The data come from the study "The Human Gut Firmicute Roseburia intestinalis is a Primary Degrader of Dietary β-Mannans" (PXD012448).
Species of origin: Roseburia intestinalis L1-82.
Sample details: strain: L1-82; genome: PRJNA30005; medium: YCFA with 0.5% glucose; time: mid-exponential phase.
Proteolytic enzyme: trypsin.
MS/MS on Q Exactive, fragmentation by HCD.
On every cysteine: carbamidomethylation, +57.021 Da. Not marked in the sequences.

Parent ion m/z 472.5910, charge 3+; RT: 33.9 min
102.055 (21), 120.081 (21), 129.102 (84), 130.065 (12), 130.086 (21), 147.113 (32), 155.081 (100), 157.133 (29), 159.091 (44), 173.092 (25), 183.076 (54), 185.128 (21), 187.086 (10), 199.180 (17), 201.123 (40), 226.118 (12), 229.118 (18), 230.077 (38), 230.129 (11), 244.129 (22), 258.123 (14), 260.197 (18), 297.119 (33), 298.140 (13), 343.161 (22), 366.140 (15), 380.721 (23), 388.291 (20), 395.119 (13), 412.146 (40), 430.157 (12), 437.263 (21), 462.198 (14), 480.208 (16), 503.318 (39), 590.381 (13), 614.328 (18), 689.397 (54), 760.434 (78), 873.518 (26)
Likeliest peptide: EANDILAWDKLK (confidence 99%)
Molecular formula: C64H102N16O20; Calculated monoisotopic mass: 1414.7456 Da; Precursor error: +3.9 ppm; Intensity explained: 76%; Bonds covered: 8 of 11; Protein match: 30S ribosomal protein S1 (rpsA_1, C7G8Z2); Measured neutral mass: 1414.751 Da
Ion assignments: y1 147.113, y2 260.197, y3 388.291, y4 503.318, y5 689.397, y6 760.434, y6++ 380.721, y7 873.518, y7++ 437.263, b4 430.157, y1-H2O 129.102, y1-NH3 130.086, b2-H2O 183.076, b3-H2O 297.119, b4-H2O 412.146, a1 102.055, a2 173.092, int. LA-CO 157.133, int. LA 185.128, int. DI-CO 201.123, int. DI 229.118, int. ND 230.077, int. AW-CO 230.129, int. DK 244.129, int. AW 258.123, int. NDI 343.161, imm(W) 159.091